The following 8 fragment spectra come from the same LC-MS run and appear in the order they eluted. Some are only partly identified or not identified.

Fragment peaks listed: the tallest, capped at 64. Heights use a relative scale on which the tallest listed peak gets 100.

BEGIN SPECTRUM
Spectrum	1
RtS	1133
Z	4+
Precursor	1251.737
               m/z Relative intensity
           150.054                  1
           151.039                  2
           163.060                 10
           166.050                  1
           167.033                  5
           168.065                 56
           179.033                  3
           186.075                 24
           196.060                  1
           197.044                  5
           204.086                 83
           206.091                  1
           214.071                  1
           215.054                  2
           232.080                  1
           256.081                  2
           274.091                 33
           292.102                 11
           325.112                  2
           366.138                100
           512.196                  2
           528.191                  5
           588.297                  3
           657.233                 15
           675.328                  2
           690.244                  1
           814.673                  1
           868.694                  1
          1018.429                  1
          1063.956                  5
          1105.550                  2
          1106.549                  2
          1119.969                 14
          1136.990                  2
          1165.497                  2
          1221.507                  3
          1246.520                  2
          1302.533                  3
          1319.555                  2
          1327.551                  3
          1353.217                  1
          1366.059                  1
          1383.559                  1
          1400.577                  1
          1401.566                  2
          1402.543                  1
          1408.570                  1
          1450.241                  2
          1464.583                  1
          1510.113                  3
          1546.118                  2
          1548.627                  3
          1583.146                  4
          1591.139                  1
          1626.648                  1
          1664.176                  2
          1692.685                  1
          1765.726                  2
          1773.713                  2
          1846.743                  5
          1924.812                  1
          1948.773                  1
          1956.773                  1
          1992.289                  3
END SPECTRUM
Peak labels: none
Leading candidate: no reliable match

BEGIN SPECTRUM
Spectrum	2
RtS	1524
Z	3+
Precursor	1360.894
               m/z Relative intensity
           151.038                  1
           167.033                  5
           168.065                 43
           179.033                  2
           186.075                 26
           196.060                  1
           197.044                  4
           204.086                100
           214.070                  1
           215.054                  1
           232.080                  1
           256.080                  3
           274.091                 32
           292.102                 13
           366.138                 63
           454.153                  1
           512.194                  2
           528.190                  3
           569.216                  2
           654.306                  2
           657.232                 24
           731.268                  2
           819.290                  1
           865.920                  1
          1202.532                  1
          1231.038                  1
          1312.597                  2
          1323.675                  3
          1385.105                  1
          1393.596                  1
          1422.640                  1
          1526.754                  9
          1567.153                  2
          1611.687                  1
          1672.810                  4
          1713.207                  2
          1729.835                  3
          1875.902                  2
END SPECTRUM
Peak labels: none
Leading candidate: not identified

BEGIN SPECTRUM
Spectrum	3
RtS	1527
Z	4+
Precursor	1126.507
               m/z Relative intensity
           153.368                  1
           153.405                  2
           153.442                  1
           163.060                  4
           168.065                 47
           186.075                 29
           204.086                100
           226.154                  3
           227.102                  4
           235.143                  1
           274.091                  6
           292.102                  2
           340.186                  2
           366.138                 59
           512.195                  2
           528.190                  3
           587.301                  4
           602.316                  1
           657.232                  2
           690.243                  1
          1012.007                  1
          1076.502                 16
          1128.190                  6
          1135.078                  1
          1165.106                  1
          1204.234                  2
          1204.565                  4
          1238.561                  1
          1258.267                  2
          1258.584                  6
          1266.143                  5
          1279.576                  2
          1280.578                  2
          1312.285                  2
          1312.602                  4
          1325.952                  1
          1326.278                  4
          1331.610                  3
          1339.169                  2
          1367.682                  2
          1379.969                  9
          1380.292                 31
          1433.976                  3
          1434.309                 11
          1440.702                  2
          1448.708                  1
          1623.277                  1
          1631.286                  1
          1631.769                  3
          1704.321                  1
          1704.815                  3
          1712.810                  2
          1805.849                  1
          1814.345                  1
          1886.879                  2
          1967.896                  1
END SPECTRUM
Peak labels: none
Leading candidate: unknown

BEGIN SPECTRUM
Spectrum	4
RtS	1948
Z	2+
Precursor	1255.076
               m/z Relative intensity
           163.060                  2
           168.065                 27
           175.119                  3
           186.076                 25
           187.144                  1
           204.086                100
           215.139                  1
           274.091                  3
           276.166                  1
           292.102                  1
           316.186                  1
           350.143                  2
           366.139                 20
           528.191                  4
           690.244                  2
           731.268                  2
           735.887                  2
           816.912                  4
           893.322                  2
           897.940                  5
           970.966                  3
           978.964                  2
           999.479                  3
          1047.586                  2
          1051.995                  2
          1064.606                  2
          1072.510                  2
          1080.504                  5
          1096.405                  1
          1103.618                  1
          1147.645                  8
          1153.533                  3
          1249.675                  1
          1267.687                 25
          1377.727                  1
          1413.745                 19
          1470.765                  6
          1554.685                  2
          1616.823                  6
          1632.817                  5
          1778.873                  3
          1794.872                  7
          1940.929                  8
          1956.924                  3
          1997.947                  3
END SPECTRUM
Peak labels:
HexNAc oxonium 204.086
HexNAc-2H2O oxonium 168.065
HexNAc-H2O oxonium 186.076
Y1 1267.687
HexHexNAc oxonium 366.139
Y1+Fuc 1413.745
Y4 1794.872
Y2 1470.765
Y2+Fuc 1616.823
Y4++ 897.940
Y3 1632.817
Hex2HexNAc oxonium 528.191
Y3++ 816.912
Y5 1956.924
y1 175.119
Y5++ 978.964
Y0 1064.606
Y2++ 735.887
y2 276.166
b3 316.186
a2 187.144
b2 215.139
Leading candidate: TLTLFNVTR plus an N-glycan near 1445 Da; its composition is open (confidence 90%)

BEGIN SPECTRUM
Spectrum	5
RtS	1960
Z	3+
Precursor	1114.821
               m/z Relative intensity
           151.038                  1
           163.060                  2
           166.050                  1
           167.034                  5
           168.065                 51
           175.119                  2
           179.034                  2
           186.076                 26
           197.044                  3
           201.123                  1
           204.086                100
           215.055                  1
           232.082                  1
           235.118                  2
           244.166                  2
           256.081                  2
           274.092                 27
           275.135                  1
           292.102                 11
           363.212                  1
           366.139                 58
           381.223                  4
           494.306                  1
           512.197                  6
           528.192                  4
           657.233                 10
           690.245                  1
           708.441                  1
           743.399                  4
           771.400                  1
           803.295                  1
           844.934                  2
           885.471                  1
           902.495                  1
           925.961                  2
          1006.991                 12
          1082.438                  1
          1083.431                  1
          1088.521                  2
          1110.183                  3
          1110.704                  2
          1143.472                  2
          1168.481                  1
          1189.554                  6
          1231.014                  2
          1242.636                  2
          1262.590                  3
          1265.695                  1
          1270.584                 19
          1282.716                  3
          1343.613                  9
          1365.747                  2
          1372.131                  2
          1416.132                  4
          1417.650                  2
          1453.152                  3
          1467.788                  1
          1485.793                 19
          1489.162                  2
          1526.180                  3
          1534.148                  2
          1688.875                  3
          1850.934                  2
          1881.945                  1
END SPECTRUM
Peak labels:
HexNAc oxonium 204.086
HexHexNAc oxonium 366.139
HexNAc-2H2O oxonium 168.065
NeuAc-H2O oxonium 274.092
HexNAc-H2O oxonium 186.076
Y1 1485.793
Y4++ 1006.991
NeuAc oxonium 292.102
HexHexNAcNeuAc oxonium 657.233
HexHexNAcFuc oxonium 512.197
Hex2HexNAc oxonium 528.192
Y1++ 743.399
y3 381.223
Y0 1282.716
Y2 1688.875
Y3++ 925.961
Y2++ 844.934
y2 244.166
Y3 1850.934
internal-HP 235.118
y6 708.441
b8-NH3 885.471
y3-H2O 363.212
b8 902.495
b7-H2O 771.400
y4 494.306
Leading candidate: AEFN[Glycan:HexNAc4Hex5Fuc1NeuAc1]ITLIHPK (confidence 90%)

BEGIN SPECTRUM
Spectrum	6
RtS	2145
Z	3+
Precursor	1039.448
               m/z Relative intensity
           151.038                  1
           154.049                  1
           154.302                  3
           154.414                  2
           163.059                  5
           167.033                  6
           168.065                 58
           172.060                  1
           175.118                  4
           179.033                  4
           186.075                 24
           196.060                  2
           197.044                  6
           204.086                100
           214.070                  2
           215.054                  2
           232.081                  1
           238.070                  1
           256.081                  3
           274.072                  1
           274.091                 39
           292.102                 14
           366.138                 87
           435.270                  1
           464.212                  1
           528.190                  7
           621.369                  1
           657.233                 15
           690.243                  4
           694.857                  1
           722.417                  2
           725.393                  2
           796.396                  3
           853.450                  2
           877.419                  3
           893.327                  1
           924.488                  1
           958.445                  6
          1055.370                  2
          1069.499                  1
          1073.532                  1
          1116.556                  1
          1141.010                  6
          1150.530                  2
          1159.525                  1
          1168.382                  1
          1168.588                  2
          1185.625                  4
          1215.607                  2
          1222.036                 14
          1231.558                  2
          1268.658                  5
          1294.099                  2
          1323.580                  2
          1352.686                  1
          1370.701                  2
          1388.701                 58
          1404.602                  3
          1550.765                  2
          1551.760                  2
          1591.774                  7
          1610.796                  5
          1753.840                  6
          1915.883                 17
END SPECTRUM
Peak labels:
HexNAc oxonium 204.086
HexHexNAc oxonium 366.138
Y1 1388.701
HexNAc-2H2O oxonium 168.065
HexNAc-H2O oxonium 186.075
Y4 1915.883
Y2 1591.774
Hex2HexNAc oxonium 528.190
Y4++ 958.445
Y3 1753.840
Y0 1185.625
y1 175.118
Y3++ 877.419
Y2++ 796.396
y6 722.417
Y1++ 694.857
y3 435.270
y5 621.369
b4 464.212
Leading candidate: SYNVTSVLFR, glycosylated (about 1931 Da of glycan, composition uncertain) (confidence 90%)

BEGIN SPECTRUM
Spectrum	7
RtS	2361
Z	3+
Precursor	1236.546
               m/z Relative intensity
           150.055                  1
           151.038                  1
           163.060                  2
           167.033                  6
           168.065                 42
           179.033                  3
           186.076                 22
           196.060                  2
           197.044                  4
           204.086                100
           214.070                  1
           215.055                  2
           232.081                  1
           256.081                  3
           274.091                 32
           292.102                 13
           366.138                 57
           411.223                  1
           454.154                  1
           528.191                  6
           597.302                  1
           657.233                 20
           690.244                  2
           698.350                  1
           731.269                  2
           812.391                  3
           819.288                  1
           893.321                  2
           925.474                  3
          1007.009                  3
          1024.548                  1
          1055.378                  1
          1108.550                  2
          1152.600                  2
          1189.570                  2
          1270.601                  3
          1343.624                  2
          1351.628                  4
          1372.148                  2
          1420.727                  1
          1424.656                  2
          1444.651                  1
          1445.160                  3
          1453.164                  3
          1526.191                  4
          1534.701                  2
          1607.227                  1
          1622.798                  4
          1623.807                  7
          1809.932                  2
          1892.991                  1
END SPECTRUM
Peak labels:
HexNAc oxonium 204.086
HexHexNAc oxonium 366.138
HexNAc-2H2O oxonium 168.065
NeuAc-H2O oxonium 274.091
HexNAc-H2O oxonium 186.076
HexHexNAcNeuAc oxonium 657.233
NeuAc oxonium 292.102
Hex2HexNAc oxonium 528.191
Y5++ 1351.628
Y4++ 1270.601
y7 925.474
Y1++ 1007.009
y6 812.391
Y2++ 1108.550
Y0 1809.932
Y3++ 1189.570
y9 1152.600
y5 698.350
y8 1024.548
y4 597.302
y3 411.223
Leading candidate: LNDTTLQVLNTWYTK, glycosylated (about 1898 Da of glycan, composition uncertain) (confidence 90%)

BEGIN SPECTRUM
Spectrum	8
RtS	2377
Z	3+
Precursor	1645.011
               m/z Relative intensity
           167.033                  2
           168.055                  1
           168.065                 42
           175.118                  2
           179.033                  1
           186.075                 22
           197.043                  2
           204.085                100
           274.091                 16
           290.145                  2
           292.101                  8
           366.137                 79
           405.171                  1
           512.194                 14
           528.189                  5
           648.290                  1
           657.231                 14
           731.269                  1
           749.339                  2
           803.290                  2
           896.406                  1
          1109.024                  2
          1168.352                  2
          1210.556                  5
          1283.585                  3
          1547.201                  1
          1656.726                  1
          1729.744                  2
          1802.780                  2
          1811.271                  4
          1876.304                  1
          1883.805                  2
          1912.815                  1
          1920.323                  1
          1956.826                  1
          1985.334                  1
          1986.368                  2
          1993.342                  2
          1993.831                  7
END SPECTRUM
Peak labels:
HexNAc oxonium 204.085
HexHexNAc oxonium 366.137
HexNAc-2H2O oxonium 168.065
HexNAc-H2O oxonium 186.075
NeuAc-H2O oxonium 274.091
HexHexNAcFuc oxonium 512.194
HexHexNAcNeuAc oxonium 657.231
NeuAc oxonium 292.101
Y1++ 1210.556
Hex2HexNAc oxonium 528.189
Y1+Fuc++ 1283.585
y2 290.145
Y0++ 1109.024
y1 175.118
y7 749.339
y6 648.290
y3 405.171
y8 896.406
Leading candidate: SLGSGGSVSQLFSN[Glycan:HexNAc5Hex6Fuc1NeuAc2]FTGSVDDR (confidence 90%)

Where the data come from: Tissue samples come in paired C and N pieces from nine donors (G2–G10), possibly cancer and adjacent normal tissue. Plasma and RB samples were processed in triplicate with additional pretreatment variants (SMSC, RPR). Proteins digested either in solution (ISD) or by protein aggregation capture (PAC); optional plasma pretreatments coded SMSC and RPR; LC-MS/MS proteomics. Cleaved with trypsin. For these spectra the fragmentation method was HCD.